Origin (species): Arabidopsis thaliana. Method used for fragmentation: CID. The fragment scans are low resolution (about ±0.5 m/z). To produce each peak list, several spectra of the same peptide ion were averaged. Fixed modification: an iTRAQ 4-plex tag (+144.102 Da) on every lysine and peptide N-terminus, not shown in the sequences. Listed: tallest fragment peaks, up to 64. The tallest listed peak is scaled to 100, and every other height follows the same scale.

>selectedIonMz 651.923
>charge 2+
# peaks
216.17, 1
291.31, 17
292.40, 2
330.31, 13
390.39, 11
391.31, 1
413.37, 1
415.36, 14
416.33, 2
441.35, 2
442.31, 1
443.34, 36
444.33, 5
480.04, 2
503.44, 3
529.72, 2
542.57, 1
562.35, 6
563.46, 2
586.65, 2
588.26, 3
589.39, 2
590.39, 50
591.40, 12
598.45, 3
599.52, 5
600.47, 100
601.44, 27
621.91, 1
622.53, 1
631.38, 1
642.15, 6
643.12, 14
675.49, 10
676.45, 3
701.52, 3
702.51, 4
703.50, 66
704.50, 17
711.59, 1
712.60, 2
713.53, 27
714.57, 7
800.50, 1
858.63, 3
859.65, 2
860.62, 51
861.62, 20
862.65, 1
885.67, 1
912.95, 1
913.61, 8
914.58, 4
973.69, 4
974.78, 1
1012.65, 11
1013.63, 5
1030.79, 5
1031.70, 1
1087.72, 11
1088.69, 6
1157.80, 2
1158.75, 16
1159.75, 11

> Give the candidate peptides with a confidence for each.
AGGIFLPLVK
Confidence: 0.99

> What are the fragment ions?
| m/z | ion |
|---|---|
| 291.31 | y1 |
| 330.31 | b3 |
| 390.39 | y2 |
| 391.31 | y2 isotope |
| 415.36 | a4 |
| 443.34 | b4 |
| 444.33 | b4 isotope |
| 503.44 | y3 |
| 562.35 | a5 |
| 590.39 | b5 |
| 591.40 | b5 isotope |
| 600.47 | y4 |
| 601.44 | y4 isotope |
| 643.12 | p-H2O++ |
| 675.49 | a6 |
| 703.50 | b6 |
| 704.50 | b6 isotope |
| 713.53 | y5 |
| 714.57 | y5 isotope |
| 800.50 | b7 |
| 860.62 | y6 |
| 861.62 | y6 isotope |
| 913.61 | b8 |
| 914.58 | b8 isotope |
| 973.69 | y7 |
| 974.78 | y7 isotope |
| 1012.65 | b9 |
| 1030.79 | y8 |
| 1031.70 | y8 isotope |
| 1087.72 | y9 |
| 1088.69 | y9 isotope |

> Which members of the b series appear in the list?
b3, b4, b5, b6, b7, b8 and b9.

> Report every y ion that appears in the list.
y1, y2, y3, y4, y5, y6, y7, y8 and y9.

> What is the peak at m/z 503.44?
Assignment for m/z 503.44: y3, i.e. the last 3 residues (LVK), charge 1+.